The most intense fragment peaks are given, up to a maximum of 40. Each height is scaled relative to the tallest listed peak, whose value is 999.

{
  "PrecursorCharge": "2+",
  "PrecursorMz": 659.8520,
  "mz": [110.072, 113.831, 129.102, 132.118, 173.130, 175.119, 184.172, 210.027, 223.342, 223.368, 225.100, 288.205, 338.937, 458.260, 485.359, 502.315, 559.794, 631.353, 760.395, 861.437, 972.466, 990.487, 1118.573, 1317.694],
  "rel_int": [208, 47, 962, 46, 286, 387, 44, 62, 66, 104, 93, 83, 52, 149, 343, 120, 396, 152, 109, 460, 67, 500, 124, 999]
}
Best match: SIKETEEGAAKR - 99%
Calculated mass: 1317.6888 Da | Precursor error: +0.5 ppm | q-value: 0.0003 | Source protein: Ribosome biogenesis protein ENP2 (ENP2, P48234) | Protein positions: 508-519 | Species: Saccharomyces cerevisiae | Observed mass: 1317.689 Da | Order not fixed by the main ion series: S1-I2, G8-K11
Assignments: 175.119 [y1], 502.315 [y5], 631.353 [y6], 760.395 [y7], 861.437 [y8], 990.487 [y9], 1118.573 [y10], 559.794 [y10²⁺], 458.260 [b4], 173.130 [a2]

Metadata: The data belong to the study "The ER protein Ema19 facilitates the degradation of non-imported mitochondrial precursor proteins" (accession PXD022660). Species listed for the study: Chlamydomonas reinhardtii and Saccharomyces cerevisiae. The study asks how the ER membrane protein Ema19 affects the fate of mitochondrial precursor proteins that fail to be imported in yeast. Sample conditions: material: cell lysate; medium: full medium with 2% glucose; extract: GFP-Trap co-immunoprecipitation, on-bead tryptic digest. Cleavage enzyme: trypsin. For these measurements the instrument was Q Exactive HF. Charge deconvolution was applied to those fragments whose charge was readable.